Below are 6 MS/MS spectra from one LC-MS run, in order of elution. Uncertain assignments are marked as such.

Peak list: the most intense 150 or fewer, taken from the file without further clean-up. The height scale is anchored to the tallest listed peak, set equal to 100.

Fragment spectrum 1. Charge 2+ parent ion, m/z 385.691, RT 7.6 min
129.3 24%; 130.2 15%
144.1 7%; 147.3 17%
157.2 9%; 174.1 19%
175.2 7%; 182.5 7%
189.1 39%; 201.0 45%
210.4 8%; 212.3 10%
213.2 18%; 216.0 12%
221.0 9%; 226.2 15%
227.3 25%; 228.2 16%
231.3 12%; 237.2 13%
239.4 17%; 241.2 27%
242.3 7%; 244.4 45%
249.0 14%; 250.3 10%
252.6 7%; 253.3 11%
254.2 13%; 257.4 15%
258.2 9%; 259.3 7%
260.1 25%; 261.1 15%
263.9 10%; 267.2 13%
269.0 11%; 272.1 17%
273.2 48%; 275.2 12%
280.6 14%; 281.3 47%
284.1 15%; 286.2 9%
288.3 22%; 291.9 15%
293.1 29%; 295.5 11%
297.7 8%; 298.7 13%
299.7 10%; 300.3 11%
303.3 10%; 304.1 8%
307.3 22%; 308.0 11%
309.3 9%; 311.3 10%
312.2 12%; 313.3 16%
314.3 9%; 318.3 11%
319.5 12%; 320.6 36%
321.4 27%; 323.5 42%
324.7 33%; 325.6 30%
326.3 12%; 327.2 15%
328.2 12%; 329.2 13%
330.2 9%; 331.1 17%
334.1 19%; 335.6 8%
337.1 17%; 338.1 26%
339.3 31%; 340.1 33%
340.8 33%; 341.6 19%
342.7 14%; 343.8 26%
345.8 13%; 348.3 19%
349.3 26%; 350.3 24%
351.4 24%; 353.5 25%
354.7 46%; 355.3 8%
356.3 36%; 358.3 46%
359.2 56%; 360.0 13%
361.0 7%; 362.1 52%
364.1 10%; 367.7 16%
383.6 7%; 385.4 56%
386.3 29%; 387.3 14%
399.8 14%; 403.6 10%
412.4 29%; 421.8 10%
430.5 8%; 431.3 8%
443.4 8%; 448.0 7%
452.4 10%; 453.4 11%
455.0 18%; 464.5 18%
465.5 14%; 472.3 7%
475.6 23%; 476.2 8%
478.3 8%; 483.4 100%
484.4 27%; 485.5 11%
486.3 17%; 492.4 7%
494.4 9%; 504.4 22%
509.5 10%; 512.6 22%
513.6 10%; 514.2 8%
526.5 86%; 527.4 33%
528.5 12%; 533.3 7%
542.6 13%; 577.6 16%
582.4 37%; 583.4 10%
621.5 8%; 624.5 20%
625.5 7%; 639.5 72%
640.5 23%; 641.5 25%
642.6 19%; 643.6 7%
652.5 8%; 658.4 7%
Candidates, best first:
1) MGVAAH[Carbamidomethyl]K (confidence 70%)
Interpreted peaks: 483.4 y4 | 639.5 y6 | 359.2 b4 | 189.1 b2 | 582.4 y5 | 484.4 y4 iso1 | 640.5 y6 iso1 | 147.3 y1 | 360.0 b4 iso1 | 583.4 y5 iso1

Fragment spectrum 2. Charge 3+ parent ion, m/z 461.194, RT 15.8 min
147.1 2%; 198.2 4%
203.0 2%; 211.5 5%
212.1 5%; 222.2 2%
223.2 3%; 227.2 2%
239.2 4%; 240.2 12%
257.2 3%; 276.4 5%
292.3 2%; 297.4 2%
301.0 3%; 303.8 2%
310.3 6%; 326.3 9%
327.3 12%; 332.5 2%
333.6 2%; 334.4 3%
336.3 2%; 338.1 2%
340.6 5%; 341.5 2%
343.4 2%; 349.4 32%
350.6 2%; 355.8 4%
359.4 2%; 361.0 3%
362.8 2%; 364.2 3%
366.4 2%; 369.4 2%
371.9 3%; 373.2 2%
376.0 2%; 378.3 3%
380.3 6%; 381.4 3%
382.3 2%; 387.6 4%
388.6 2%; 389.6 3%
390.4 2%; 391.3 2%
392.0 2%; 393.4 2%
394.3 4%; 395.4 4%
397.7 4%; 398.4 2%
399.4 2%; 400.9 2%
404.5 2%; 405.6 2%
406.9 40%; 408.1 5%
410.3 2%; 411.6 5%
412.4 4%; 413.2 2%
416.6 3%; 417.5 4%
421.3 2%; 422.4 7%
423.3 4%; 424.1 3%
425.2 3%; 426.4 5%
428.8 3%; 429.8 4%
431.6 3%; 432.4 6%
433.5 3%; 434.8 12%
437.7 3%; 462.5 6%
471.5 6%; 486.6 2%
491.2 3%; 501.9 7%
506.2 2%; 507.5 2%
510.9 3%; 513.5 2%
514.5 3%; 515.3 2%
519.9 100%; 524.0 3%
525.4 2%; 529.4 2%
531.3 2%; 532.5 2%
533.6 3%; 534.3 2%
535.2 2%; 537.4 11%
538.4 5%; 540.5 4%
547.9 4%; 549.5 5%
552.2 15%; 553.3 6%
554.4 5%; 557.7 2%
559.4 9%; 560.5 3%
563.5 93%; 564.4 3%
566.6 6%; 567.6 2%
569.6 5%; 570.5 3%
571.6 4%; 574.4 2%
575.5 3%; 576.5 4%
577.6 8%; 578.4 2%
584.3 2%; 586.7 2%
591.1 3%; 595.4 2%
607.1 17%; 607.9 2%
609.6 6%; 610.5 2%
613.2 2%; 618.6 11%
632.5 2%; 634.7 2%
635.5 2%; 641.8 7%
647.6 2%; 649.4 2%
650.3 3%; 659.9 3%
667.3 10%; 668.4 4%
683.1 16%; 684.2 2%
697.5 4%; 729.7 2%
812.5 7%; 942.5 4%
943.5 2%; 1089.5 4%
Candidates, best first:
1) QQSPEDC[Carbamidomethyl]DFKK (confidence 99%)
Interpreted peaks: 519.9 y8^2 | 563.5 y9^2 | 406.9 y6^2 | 349.4 y5^2 | 552.2 b5-H2O | 240.2 b2-NH3 | 327.3 b3-NH3 | 537.4 y4 | 618.6 b10^2 or y10-H2O^2 | 667.3 b6-H2O | 326.3 b3-H2O | 812.5 y6 | 422.4 y3 | 553.3 b5-H2O iso1 | 538.4 y4 iso1 | 697.5 y5 | 668.4 b6-H2O iso1 | 147.1 y1

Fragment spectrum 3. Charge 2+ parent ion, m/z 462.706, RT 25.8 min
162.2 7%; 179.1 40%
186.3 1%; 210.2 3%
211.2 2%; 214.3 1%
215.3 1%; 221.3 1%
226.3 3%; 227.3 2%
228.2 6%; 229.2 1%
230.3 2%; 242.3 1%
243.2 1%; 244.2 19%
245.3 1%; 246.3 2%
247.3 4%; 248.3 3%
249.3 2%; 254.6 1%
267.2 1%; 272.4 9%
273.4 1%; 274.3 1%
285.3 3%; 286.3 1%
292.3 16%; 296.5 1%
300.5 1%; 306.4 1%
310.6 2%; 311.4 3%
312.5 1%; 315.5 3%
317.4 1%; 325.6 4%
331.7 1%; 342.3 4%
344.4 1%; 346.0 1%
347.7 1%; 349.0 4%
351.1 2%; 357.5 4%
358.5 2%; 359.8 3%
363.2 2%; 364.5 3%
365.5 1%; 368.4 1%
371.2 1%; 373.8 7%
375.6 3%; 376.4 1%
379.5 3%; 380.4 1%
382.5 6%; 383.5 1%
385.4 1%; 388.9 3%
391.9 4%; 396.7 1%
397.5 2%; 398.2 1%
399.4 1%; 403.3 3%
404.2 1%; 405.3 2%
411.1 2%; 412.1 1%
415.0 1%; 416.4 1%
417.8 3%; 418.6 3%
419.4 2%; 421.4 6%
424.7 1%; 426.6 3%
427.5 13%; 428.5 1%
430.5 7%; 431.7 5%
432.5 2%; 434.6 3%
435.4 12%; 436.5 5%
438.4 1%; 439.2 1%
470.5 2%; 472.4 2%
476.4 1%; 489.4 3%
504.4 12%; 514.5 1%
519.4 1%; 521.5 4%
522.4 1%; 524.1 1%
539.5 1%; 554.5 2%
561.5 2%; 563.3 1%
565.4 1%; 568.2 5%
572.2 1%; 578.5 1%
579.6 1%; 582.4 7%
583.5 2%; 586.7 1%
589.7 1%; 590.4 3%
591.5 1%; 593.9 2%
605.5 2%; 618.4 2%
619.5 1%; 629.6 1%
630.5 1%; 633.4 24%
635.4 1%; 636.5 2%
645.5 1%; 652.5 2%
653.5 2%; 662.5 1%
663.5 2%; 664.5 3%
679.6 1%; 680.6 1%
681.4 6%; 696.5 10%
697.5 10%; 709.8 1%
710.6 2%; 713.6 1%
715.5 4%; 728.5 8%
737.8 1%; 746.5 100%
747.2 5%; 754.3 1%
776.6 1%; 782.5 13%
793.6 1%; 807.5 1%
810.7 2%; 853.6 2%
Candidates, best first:
1) ARFEELC[Carbamidomethyl] (confidence 98%)
Interpreted peaks: 746.5 b6 | 179.1 y1 | 633.4 b5 | 292.3 y2 | 427.5 y6^2 | 504.4 b4 | 697.5 y5 | 728.5 b6-H2O | 421.4 y3 | 228.2 b2 | 357.5 b3-H2O | 210.2 b2-H2O | 403.3 y3-H2O | 404.2 y3-H2O iso1

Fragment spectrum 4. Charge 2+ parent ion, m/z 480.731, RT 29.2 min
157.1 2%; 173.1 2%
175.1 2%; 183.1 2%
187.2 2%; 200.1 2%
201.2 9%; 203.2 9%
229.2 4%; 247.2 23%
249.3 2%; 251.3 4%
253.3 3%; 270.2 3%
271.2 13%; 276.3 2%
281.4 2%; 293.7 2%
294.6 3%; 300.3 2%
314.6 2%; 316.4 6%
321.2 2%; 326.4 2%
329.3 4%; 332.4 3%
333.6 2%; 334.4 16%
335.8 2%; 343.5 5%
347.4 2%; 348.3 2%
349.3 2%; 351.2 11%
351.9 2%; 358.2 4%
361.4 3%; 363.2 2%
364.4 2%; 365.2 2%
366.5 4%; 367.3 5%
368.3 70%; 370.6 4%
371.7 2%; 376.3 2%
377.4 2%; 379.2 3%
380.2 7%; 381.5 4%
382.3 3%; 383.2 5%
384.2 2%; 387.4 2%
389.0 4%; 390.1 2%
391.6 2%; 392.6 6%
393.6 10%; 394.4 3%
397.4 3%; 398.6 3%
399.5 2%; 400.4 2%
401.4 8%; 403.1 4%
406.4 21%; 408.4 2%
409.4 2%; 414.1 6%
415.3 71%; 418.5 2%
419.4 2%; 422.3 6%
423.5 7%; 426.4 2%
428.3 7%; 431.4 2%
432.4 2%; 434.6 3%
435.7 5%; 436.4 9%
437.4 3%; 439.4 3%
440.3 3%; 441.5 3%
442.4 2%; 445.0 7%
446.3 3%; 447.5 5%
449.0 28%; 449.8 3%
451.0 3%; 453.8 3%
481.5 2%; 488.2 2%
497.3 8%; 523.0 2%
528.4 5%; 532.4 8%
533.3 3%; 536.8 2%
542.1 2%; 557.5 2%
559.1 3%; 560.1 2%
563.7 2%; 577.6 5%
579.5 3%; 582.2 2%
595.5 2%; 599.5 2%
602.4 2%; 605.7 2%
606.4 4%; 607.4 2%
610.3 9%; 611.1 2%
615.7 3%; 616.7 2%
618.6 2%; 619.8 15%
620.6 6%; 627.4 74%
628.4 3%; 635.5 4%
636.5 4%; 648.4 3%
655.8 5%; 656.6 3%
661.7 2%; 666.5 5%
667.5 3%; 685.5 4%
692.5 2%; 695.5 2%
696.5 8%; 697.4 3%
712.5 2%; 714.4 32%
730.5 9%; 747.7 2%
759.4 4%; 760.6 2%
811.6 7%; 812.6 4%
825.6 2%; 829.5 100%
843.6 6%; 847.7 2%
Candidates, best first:
1) VNHLYSDL (confidence 95%)
Interpreted peaks: 829.5 b7 | 627.4 b5 | 415.3 b7^2 | 714.4 b6 | 247.2 y2 | 334.4 y3 or b3-NH3 | 351.2 b3 | 610.3 y5 | 497.3 y4 | 229.2 y2-H2O | 628.4 b5 iso1 | 446.3 b4-H2O

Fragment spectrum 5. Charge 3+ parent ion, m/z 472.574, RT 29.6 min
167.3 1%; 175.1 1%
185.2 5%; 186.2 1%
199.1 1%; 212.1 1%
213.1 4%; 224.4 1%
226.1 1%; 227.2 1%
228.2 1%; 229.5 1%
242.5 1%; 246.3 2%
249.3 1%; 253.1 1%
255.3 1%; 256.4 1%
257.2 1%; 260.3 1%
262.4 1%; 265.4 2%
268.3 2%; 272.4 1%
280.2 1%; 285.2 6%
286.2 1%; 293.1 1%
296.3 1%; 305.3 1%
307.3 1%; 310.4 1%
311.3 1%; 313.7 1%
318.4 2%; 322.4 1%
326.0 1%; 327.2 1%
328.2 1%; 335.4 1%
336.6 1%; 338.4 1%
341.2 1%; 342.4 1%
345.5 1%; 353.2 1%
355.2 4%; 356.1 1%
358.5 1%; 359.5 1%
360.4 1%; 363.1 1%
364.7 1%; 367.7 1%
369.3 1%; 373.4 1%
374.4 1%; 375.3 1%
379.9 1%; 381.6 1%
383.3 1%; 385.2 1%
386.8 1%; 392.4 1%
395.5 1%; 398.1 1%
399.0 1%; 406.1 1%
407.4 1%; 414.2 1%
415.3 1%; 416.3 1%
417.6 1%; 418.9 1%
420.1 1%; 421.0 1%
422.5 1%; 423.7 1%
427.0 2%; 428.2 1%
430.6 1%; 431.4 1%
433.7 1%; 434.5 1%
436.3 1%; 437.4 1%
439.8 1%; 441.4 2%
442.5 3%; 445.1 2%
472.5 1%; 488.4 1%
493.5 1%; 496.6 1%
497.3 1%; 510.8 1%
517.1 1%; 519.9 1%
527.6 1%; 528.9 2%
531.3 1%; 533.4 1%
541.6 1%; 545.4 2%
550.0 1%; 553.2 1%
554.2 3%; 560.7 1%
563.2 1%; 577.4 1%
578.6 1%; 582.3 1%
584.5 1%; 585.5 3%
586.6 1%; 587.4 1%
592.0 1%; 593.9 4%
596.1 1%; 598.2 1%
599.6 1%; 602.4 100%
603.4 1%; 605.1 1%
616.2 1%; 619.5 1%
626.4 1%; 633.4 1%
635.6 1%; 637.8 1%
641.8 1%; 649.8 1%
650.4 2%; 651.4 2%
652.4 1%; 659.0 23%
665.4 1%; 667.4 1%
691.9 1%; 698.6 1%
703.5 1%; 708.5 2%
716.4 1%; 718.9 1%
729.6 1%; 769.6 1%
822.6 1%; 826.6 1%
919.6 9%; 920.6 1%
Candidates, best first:
1) VLFHPNYNINGK (confidence 99%)
Interpreted peaks: 602.4 y10^2 | 659.0 y11^2 | 919.6 y8 | 185.2 a2 | 213.1 b2 | 528.9 y9^2 | 545.4 y5 | 920.6 y8 iso1

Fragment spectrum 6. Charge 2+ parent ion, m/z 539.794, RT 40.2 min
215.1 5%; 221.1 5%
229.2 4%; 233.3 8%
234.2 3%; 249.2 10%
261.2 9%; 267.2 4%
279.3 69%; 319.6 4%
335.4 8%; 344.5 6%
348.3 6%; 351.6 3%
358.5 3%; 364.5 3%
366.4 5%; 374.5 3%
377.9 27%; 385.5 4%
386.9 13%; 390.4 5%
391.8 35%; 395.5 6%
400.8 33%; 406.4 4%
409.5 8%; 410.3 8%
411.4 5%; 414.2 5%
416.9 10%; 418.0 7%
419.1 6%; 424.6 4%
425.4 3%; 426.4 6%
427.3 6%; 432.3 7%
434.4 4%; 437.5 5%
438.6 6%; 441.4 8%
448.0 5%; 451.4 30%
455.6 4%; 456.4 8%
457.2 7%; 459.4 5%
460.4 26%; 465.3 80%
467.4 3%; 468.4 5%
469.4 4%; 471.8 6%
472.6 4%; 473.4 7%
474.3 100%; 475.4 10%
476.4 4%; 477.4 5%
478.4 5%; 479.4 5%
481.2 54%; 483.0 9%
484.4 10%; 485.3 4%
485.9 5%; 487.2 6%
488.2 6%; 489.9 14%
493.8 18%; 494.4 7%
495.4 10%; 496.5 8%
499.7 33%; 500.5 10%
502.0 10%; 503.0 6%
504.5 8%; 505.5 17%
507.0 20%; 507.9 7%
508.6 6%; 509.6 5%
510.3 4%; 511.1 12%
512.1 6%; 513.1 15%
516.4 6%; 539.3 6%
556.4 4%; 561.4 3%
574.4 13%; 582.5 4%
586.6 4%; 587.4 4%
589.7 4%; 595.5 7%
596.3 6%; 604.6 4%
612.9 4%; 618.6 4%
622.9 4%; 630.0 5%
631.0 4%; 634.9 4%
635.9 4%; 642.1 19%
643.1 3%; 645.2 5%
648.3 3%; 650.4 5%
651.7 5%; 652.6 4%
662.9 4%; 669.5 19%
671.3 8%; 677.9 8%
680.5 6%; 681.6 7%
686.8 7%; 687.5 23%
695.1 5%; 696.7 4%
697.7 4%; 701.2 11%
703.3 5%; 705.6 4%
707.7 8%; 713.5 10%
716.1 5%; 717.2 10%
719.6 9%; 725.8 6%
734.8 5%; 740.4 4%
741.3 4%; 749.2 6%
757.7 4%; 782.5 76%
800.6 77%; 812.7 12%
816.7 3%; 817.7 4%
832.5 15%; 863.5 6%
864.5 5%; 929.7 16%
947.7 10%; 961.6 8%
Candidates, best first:
1) EHVAHLLFL (confidence 99%)
Interpreted peaks: 474.3 b8^2 | 800.6 b7 | 782.5 b7-H2O | 279.3 y2 | 400.8 b7^2 | 687.5 b6 | 669.5 b6-H2O | 505.5 y4 | 929.7 b8-H2O | 574.4 b5 | 812.7 y7 | 947.7 b8 | 713.5 y6 | 249.2 b2-H2O | 261.2 y2-H2O | 348.3 b3-H2O | 267.2 b2 | 556.4 b5-H2O

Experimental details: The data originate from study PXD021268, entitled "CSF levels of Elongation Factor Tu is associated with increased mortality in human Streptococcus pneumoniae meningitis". The sample was obtained from Homo sapiens. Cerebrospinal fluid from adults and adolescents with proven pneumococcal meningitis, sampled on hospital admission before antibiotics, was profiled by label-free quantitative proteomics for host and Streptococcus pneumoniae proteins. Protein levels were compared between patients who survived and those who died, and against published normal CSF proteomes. Sample details: material: cerebrospinal fluid; clinical group: pneumococcal meningitis; time: hospital admission, before antibiotics. The digestion used trypsin. Run on LTQ Orbitrap, fragmented with CID. Fragments were measured at unit resolution, so match them within 0.5 m/z.